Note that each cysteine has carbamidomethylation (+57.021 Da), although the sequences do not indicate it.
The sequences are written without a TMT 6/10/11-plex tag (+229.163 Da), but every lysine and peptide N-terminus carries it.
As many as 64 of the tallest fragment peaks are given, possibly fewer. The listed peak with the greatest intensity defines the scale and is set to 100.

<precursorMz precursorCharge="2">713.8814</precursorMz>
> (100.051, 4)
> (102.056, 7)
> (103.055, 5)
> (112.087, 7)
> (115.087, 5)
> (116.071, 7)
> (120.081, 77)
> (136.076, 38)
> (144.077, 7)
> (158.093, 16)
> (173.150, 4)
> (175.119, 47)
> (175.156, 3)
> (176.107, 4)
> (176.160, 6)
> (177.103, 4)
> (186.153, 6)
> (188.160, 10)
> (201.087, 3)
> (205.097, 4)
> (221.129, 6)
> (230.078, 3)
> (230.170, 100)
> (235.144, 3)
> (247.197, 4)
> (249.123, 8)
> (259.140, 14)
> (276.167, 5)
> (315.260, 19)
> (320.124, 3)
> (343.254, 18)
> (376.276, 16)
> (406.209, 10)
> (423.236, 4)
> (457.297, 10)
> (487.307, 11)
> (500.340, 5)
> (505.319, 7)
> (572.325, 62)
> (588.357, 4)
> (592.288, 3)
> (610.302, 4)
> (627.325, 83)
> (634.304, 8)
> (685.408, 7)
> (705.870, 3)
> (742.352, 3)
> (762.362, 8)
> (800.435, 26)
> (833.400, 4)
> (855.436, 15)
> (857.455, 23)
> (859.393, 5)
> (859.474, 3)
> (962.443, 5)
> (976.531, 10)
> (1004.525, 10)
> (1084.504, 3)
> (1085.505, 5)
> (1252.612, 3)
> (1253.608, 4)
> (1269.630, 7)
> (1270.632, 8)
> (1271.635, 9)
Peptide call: LNDIDGFFTR
Reliability: 0.99
Mods: only the fixed ones | Theoretical neutral mass: 1425.7455 Da | Error: +1.9 ppm | Intensity explained: 72% | Backbone bonds with an ion: 9 of 9 | Protein match: Sulfhydryl oxidase 1 (Qsox1, Q8BND5) | Position in protein: 176-185 | Observed mass: 1425.748 Da
Identified fragments:
> (100.051, 4) <unassigned>
> (102.056, 7) <unassigned>
> (103.055, 5) <unassigned>
> (112.087, 7) <imm. R-NH3>
> (115.087, 5) <unassigned>
> (116.071, 7) <unassigned>
> (120.081, 77) <imm. F>
> (136.076, 38) <unassigned>
> (144.077, 7) <unassigned>
> (158.093, 16) <y1-NH3>
> (173.150, 4) <unassigned>
> (175.119, 47) <y1>
> (175.156, 3) <unassigned>
> (176.107, 4) <unassigned>
> (176.160, 6) <unassigned>
> (177.103, 4) <int. GF-CO>
> (186.153, 6) <unassigned>
> (188.160, 10) <unassigned>
> (201.087, 3) <unassigned>
> (205.097, 4) <int. GF>
> (221.129, 6) <int. FT-CO>
> (230.078, 3) <int. ND>
> (230.170, 100) <tag ion>
> (235.144, 3) <unassigned>
> (247.197, 4) <unassigned>
> (249.123, 8) <int. FT>
> (259.140, 14) <y2-NH3>
> (276.167, 5) <y2>
> (315.260, 19) <a1>
> (320.124, 3) <int. DGF>
> (343.254, 18) <b1>
> (376.276, 16) <unassigned>
> (406.209, 10) <y3-NH3>
> (423.236, 4) <y3>
> (457.297, 10) <b2>
> (487.307, 11) <unassigned>
> (500.340, 5) <unassigned>
> (505.319, 7) <unassigned>
> (572.325, 62) <b3>
> (588.357, 4) <unassigned>
> (592.288, 3) <unassigned>
> (610.302, 4) <y5-NH3>
> (627.325, 83) <y5>
> (634.304, 8) <unassigned>
> (685.408, 7) <b4>
> (705.870, 3) <unassigned>
> (742.352, 3) <y6>
> (762.362, 8) <unassigned>
> (800.435, 26) <b5>
> (833.400, 4) <unassigned>
> (855.436, 15) <y7>
> (857.455, 23) <b6>
> (859.393, 5) <unassigned>
> (859.474, 3) <unassigned>
> (962.443, 5) <unassigned>
> (976.531, 10) <a7>
> (1004.525, 10) <b7>
> (1084.504, 3) <y9>
> (1085.505, 5) <unassigned>
> (1252.612, 3) <unassigned>
> (1253.608, 4) <unassigned>
> (1269.630, 7) <unassigned>
> (1270.632, 8) <unassigned>
> (1271.635, 9) <unassigned>

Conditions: Taxonomy: Mus musculus. Sample conditions: strain: C57BL/6 background; material: tibialis anterior muscle; health: mixed: healthy and Duchenne muscular dystrophy models; time: 16 weeks of age; multiplexed genotypes: wild type, mdx, mdx52 (3 mice each); fraction: IEF fraction 25. Enzyme used for proteolysis: trypsin. Note that the data were acquired on Q Exactive with HCD fragmentation.